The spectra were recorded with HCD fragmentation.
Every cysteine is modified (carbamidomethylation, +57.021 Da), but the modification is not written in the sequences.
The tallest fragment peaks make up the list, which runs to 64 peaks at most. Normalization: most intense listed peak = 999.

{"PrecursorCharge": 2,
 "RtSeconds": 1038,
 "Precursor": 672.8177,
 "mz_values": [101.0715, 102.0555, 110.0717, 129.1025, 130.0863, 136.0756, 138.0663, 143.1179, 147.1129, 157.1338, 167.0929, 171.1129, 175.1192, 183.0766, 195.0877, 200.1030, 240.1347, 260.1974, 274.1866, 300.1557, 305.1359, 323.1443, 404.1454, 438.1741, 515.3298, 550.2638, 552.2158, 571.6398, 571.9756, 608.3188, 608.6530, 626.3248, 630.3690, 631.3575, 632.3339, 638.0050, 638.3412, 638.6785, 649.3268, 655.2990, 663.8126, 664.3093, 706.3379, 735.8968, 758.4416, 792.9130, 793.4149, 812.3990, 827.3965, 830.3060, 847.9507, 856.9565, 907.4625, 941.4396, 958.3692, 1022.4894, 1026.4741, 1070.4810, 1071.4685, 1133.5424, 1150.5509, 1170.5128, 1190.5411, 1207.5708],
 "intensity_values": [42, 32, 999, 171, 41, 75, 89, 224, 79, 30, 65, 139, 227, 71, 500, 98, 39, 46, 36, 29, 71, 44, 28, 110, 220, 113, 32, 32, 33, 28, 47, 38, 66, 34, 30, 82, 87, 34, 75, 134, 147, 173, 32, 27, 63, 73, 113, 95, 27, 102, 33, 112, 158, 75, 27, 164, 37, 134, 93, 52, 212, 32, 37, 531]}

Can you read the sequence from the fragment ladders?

Taking the precursor at m/z 672.8177 with its charge of 2+, we get a neutral mass of 1343.621 Da.

Beginning at water plus a proton (19.018), read the y ions from the C-terminus:
y1 175.1192: +156.1014 = R
y2 274.1866: +99.0674 = V
y4 515.3298: +241.1432 = a gap that could be L/I + Q
y6 793.4149: +278.0851 = a gap that could be D + Y, or M + M(+15.99)
y7 907.4625: +114.0476 = N
y8 1022.4894: +115.0269 = D
y9 1150.5509: +128.0615 = Q
y10 1207.5708: +57.0199 = G
Gap from the last y ion to MH+: 137.06 = H

The b ladder begins at 1.007 (a proton) and is read from the N-terminus:
b2 195.0877: +194.0804 = a gap that could be G + H
b3 323.1443: +128.0566 = Q
b4 438.1741: +115.0298 = D
b5 552.2158: +114.0417 = N
b7 830.3060: +278.0902 = a gap that could be D + Y, or F + M, or M + M(+15.99)
b8 958.3692: +128.0632 = Q
b10 1170.5128: +212.1436 = a gap that could be L/I + V
What is left from the last b ion to MH+ less water: 156.10 = R

b 958.3692 plus y 274.1866 differs from the neutral mass plus two protons by 113.08 = L/I

Partial sequence: HGQDN<gap 278.0902>QLVR. I and L are not distinguished.

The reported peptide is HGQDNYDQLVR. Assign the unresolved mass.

278.0902 = YD (calculated 278.090)
Whole peptide: calculated 1343.622 Da, measured 1343.621.

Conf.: very high, 99%
Ion assignments: immonium Q 101.0715, immonium H 110.0717, immonium Y 136.0756, a2 167.0929, y1 175.1192, b2 195.0877, y2 274.1866, b3-H2O 305.1359, b3 323.1443, b4 438.1741, y4 515.3298, b5 552.2158, precursor-H2O++ 663.8126, precursor-NH3++ 664.3093, y6 793.4149, b7 830.3060, y7 907.4625, b8 958.3692, y8 1022.4894, y9 1150.5509, b10 1170.5128, y10-NH3 1190.5411, y10 1207.5708